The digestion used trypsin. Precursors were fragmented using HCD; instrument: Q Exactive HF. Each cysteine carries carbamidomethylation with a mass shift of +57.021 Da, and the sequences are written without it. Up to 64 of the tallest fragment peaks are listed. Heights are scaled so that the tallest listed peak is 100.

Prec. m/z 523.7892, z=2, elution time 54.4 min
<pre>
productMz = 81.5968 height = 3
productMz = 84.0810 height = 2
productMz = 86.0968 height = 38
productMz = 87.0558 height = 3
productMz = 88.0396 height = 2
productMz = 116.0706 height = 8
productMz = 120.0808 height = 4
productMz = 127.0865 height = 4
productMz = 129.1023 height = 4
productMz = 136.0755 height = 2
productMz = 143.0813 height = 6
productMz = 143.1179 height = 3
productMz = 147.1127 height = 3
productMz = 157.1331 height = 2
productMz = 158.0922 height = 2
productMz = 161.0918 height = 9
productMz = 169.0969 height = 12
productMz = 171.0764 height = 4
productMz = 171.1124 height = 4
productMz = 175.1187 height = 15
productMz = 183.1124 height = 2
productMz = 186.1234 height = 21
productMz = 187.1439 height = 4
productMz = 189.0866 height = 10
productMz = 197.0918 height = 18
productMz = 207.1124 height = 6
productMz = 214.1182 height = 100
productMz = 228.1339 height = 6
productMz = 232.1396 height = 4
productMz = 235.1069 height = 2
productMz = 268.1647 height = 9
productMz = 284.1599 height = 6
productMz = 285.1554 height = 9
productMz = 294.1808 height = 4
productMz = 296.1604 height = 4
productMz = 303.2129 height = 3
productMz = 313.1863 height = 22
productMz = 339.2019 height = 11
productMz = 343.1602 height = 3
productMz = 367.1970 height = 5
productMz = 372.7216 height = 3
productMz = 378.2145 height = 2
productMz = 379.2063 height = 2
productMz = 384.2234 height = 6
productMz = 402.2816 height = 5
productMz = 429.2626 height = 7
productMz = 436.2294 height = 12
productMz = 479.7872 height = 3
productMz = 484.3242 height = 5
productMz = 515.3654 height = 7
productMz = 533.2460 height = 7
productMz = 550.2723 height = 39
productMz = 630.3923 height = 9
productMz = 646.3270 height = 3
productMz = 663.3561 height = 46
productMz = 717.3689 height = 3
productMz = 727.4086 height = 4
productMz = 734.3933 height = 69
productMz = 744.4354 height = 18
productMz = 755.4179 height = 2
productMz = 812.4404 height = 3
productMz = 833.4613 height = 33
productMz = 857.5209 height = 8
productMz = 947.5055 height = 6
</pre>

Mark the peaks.
86.0968: imm(L/I), 87.0558: imm(N), 120.0808: imm(F), 143.1179: int VA-CO, 158.0922: y1-NH3, 171.1124: int VA, 175.1187: y1, 186.1234: a2, 197.0918: b2-NH3, 214.1182: b2, 228.1339: int IN, 232.1396: y2, 285.1554: int NVA, 296.1604: b3-NH3, 313.1863: b3, 367.1970: b4-NH3, 379.2063: y3, 384.2234: b4, 436.2294: y4, 533.2460: y5-NH3, 550.2723: y5, 646.3270: y6-NH3, 663.3561: y6, 717.3689: y7-NH3, 734.3933: y7, 833.4613: y8, 947.5055: y9

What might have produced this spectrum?
VNVAINGFGR (99%)

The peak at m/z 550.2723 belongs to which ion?
mz=550.2723; ion=y5; description=the last 5 residues (NGFGR), charge 1+

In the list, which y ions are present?
y1, y2, y3, y4, y5, y6, y7, y8 and y9.

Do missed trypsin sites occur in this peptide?
Zero.

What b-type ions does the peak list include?
b2, b3 and b4.